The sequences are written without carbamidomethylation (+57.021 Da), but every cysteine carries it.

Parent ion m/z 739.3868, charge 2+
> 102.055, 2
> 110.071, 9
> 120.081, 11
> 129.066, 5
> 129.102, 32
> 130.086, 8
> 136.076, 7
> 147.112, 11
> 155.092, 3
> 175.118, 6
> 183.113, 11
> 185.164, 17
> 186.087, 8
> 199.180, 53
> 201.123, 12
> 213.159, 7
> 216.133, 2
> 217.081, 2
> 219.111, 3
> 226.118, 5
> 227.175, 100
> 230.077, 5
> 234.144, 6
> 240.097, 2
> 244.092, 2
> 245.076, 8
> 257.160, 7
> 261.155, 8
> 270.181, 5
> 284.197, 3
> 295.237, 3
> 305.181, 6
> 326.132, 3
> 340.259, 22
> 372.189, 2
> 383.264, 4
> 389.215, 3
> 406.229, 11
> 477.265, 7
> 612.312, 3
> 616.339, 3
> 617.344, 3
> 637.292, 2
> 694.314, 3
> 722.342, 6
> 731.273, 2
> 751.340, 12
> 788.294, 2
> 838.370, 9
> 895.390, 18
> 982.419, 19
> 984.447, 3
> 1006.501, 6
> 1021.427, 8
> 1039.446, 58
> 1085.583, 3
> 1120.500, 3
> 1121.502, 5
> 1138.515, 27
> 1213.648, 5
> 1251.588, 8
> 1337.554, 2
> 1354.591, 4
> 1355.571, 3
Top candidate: LLIVGSGSGGCATASK
Match confidence: 0.99
Other candidates: n/a
Modified residues: only the fixed ones
Molecular formula: C61H108N18O22S
Mass error: -1.1 ppm
Backbone bonds with an ion: 14 of 15
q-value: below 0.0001
Taxon: Mytilus edulis
Observed mass: 1476.759 Da
Order taken from the database: none
Assignments: 147.11 -> y1, 234.14 -> y2, 305.18 -> y3, 406.23 -> y4, 477.27 -> y5, 637.29 -> y6, 694.31 -> y7, 751.34 -> y8, 838.37 -> y9, 895.39 -> y10, 982.42 -> y11, 1039.45 -> y12, 1138.52 -> y13, 1251.59 -> y14, 227.18 -> b2, 340.26 -> b3, 129.10 -> y1-H2O, 130.09 -> y1-NH3, 216.13 -> y2-H2O, 1021.43 -> y12-H2O, 1120.50 -> y13-H2O, 199.18 -> a2, 185.16 -> IV-CO internal, 213.16 -> IV internal, 270.18 -> IVG internal, 383.26 -> LIVG internal

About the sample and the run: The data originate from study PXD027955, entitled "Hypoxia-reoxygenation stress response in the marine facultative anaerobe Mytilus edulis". Organism(s): Mytilus edulis. Sample conditions: material: digestive gland mitochondria; extract: phosphoprotein enrichment; treatment: normoxic control. The peptides result from digestion with trypsin. Mass spectrometer: Q Exactive.